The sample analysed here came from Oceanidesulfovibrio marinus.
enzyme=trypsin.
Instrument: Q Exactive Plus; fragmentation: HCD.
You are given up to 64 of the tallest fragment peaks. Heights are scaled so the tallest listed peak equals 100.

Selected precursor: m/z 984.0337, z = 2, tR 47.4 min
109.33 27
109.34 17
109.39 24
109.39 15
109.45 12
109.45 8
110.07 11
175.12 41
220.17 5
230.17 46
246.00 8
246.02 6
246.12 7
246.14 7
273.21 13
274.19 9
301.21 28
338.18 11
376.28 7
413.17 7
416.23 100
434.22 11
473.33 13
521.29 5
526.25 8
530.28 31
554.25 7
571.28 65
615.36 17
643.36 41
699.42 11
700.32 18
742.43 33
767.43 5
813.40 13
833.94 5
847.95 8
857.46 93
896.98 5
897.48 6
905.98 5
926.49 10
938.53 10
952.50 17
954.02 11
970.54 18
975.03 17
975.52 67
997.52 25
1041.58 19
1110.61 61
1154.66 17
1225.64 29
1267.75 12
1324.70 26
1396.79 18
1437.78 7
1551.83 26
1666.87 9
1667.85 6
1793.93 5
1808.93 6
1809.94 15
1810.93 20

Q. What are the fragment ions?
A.
- 175.12: y1 +R
- 274.19: y2 +V
- 434.22: y3 +C(cam)
- 571.28: y4 +H
- 700.32: y5 +E
- 813.40: y6 +L
- 926.49: y7 +L
- 997.52: y8 +A
- 1110.61: y9 +I
- 1225.64: y10 +D
- 1324.70: y11 +V
- 1437.78: y12 +L
- 1551.83: y13 +N
- 1666.87: y14 +D
- 301.21: b1 +(tmt)-A
- 416.23: b2 +D
- 530.28: b3 +N
- 643.36: b4 +L
- 742.43: b5 +V
- 857.46: b6 +D
- 970.54: b7 +I
- 1041.58: b8 +A
- 1154.66: b9 +L
- 1267.75: b10 +L
- 1396.79: b11 +E
- 767.43: b12^2+ +H
- 896.98: b14^2+ +C(cam)V
- 554.25: y4-NH3
- 273.21: a1
- 615.36: a4
- 975.03: parent-H2O^2+
- 975.52: parent-NH3^2+
- 110.07: Imm-H
- 230.17: cleaved tag
- 897.48: b14^2+ 13C

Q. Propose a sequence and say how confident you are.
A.
  (tmt)-ADNLVDIALLEHC(cam)VR: 99%

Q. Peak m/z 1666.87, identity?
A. At m/z 1666.87: y14, corresponding to the last 14 residues (DNLVDIALLEHCVR), charge 1+.

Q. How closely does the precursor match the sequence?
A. Computed m/z 984.0327, giving +1.0 ppm error.

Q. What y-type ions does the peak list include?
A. y1, y2, y3, y4, y5, y6, y7, y8, y9, y10, y11, y12, y13 and y14.

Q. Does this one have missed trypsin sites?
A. Zero missed sites.